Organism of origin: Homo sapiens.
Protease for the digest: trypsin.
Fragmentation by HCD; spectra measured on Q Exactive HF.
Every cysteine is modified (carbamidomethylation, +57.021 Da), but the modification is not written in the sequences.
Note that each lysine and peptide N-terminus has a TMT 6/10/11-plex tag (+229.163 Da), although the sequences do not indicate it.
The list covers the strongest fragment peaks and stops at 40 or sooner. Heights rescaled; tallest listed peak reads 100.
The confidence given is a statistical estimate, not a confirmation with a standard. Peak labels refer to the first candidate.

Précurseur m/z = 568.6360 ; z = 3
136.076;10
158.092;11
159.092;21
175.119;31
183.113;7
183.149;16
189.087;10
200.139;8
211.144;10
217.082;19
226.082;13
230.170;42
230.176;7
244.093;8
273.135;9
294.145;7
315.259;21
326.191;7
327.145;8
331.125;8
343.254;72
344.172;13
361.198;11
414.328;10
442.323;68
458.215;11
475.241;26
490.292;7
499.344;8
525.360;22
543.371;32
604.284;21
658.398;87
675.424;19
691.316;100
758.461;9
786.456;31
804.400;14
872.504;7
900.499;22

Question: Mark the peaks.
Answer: 158.092 (y1-17), 159.092 (W immonium), 175.119 (y1), 189.087 (int TD-28), 217.082 (int TD), 230.170 (whole tag), 244.093 (int DQ), 315.259 (a1), 331.125 (int SEN), 343.254 (b1), 344.172 (y2-17), 361.198 (y2), 414.328 (a2), 442.323 (b2), 458.215 (y3-17), 475.241 (y3), 525.360 (b3-18), 543.371 (b3), 604.284 (y4), 658.398 (b4), 691.316 (y5), 758.461 (a5), 786.456 (b5), 804.400 (y6), 872.504 (a6), 900.499 (b6)

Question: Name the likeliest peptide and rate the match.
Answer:
- LVTDQNISENWR, probability 99%

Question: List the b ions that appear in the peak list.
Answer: b1, b2, b3, b4, b5 and b6.